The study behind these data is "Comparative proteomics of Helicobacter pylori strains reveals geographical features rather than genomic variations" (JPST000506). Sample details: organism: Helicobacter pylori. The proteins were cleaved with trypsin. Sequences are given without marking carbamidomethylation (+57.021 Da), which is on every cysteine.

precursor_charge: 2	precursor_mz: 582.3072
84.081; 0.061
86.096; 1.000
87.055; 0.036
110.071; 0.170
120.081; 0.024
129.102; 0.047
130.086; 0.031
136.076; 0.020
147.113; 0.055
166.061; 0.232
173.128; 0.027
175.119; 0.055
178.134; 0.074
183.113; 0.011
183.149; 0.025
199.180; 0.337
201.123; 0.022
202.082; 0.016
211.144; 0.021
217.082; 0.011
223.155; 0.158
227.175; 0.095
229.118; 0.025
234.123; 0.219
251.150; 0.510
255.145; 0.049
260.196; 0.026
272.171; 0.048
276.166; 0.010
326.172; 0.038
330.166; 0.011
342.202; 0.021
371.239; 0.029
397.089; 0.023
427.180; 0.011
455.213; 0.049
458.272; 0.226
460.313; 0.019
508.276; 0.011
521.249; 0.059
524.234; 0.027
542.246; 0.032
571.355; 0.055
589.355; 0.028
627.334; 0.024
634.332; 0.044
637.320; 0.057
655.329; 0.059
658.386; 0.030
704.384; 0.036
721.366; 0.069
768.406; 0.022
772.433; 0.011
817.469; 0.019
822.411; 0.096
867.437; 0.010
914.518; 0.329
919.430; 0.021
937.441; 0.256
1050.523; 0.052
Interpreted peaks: 175.12 = y1 +R, 276.17 = y2 +T, 521.25 = y4 +NM, 634.33 = y5 +I, 721.37 = y6 +S, 822.41 = y7 +T, 937.44 = y8 +D, 1050.52 = y9 +L, 227.18 = b2 +IL, 342.20 = b3 +D, 919.43 = y8-H2O, 199.18 = a2, 173.13 = internal-SI-CO, 183.11 = internal-SI-H2O, 201.12 = internal-SI, 217.08 = internal-DT, 229.12 = internal-LD, 330.17 = internal-LDT, 86.10 = imm. L/I, 87.06 = imm. N
Peptide: ILDTSINMTR [0.99]
Elemental formula: C48H86N14O17S
Precursor mass error: -1.5 ppm
Intensity explained: 44%
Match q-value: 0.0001
Measured neutral mass: 1162.600 Da
Stretches of unproven order: N7-M8
Further peaks fit a co-eluting peptide: LHPIDESLIK [z=2] - 147.11 = y1, 251.15 = b2, 260.20 = y2, 460.31 = y4, 589.36 = y5, 704.38 = y6, 817.47 = y7, 914.52 = y8